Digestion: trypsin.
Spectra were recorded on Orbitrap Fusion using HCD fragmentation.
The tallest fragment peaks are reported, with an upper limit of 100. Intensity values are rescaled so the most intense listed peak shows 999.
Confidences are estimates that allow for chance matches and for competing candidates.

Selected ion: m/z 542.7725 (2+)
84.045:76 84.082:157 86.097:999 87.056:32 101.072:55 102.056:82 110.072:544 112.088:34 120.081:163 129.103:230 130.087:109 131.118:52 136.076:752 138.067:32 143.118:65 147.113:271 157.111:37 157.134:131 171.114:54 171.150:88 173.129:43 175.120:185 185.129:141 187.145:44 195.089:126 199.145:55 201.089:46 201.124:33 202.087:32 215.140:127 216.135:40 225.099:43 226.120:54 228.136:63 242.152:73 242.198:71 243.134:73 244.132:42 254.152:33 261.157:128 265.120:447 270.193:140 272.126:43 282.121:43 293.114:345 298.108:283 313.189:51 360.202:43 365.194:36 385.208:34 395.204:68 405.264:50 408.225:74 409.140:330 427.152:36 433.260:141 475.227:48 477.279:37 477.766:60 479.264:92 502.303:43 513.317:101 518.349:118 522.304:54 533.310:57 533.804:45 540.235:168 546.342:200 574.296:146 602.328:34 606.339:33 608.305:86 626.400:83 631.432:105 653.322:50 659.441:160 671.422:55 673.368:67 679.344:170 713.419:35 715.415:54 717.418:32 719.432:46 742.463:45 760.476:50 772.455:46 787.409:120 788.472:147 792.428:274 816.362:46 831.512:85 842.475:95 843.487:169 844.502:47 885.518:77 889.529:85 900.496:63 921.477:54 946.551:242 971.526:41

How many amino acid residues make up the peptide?
Length: 9 residues.

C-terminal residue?
Lysine (K)

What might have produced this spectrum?
YELAEAFNK [99%]

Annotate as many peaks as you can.
84.045 (imm E-H2O), 84.082 (imm K-NH3), 86.097 (imm L/I), 87.056 (imm N), 102.056 (imm E), 120.081 (imm F), 129.103 (y1-H2O), 130.087 (y1-NH3), 136.076 (imm Y), 147.113 (y1), 244.132 (y2-NH3), 261.157 (y2), 265.120 (a2), 272.126 (internal-AEA), 293.114 (b2), 385.208 (internal-LAEA), 408.225 (y3), 479.264 (y4), 608.305 (y5), 679.344 (y6), 792.428 (y7), 921.477 (y8)
Another precursor seems to contribute: ALLNVVDNAR, 2+, precursor 542.81. Ions: 175.120 (y1), 185.129 (b2), 360.202 (y3), 475.227 (y4), 574.296 (y5), 673.368 (y6), 787.409 (y7), 900.496 (y8)